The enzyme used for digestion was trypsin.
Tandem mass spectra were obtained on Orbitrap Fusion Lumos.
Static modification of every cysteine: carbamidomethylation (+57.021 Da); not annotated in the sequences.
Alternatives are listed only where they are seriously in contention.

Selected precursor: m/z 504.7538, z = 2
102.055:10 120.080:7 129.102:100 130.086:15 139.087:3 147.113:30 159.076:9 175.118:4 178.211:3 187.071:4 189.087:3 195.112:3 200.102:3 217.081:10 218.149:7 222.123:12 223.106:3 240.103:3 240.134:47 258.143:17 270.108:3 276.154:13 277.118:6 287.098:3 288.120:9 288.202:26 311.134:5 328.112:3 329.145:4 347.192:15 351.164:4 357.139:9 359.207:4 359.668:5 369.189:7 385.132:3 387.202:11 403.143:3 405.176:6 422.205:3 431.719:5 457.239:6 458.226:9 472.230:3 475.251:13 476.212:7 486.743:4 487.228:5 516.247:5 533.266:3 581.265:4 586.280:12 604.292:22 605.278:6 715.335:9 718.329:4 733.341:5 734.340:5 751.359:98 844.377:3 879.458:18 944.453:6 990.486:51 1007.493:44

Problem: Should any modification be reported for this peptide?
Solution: Negative.

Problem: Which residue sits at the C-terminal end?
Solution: It is lysine (K).

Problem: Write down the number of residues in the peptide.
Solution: It contains 8 residues.

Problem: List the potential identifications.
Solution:
1. EKFEQAEK - 99%

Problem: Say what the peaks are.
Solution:
- a1, 102.06
- F immonium, 120.08
- y1-H2O, 129.10
- y1-NH3, 130.09
- y1, 147.11
- int QA, 200.10
- b2-H2O, 240.13
- b2, 258.14
- y2, 276.15
- int FE, 277.12
- int EQA-H2O, 311.13
- int EQA, 329.15
- y3, 347.19
- b3-H2O, 387.20
- int FEQ, 405.18
- y7-NH3^2, 431.72
- y4-H2O, 457.24
- y4-NH3, 458.23
- y4, 475.25
- int FEQA, 476.21
- b4-H2O, 516.25
- int KFEQ, 533.27
- y5-H2O, 586.28
- y5, 604.29
- b6-H2O, 715.34
- b6, 733.34
- y6-NH3, 734.34
- y6, 751.36
- b7-H2O, 844.38
- y7, 879.46

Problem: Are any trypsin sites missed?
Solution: Missed sites: 1, after K2.

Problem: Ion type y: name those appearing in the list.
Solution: y1, y2, y3, y4, y5, y6 and y7.

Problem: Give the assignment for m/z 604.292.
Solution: The signal at m/z 604.292 is annotated y5: the last 5 residues (EQAEK), charge 1+.